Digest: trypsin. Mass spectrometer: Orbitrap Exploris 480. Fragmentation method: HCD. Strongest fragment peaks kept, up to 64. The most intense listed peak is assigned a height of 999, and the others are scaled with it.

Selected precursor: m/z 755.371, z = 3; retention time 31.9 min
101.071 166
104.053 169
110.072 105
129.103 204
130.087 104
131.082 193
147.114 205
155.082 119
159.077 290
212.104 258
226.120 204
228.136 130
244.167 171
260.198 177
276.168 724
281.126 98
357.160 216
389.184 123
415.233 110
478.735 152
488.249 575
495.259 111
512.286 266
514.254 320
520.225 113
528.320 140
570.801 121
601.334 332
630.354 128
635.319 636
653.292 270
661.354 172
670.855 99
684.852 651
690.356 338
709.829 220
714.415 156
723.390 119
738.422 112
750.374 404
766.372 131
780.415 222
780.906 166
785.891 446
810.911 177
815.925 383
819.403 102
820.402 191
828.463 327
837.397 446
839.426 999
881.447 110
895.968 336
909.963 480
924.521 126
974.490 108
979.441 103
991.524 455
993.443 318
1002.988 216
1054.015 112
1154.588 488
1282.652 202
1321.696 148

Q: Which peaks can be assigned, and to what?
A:
* 147.114 = y(1) +K
* 260.198 = y(2) +L
* 630.354 = y(12)++
* 723.390 = y(14)++ +AD
* 780.415 = y(15)++ +N
* 815.925 = y(16)++ +A
* 881.447 = y(17)++ +M
* 909.963 = y(18)++ +G
* 974.490 = y(19)++ +E
* 1002.988 = y(20)++ +G
* 159.077 = b(2) +SA
* 129.103 = y(1)-H2O
* 130.087 = y(1)-NH3
* 131.082 = a(2)
* 104.053 = Imm-M

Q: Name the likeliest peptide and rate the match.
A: SATGEGMANADGSASDRLEALLK (prob. 99%)
Likely co-fragmented peptide: MPQYYNIIPDTR, charge 2, m/z 755.88; its peaks: y(2) 276.168, b(3) 357.160, y(4) 488.249, b(4) 520.225, y(5) 601.334, y(6) 714.415, y(7) 828.463, y(8) 991.524, y(9) 1154.588, y(10) 1282.652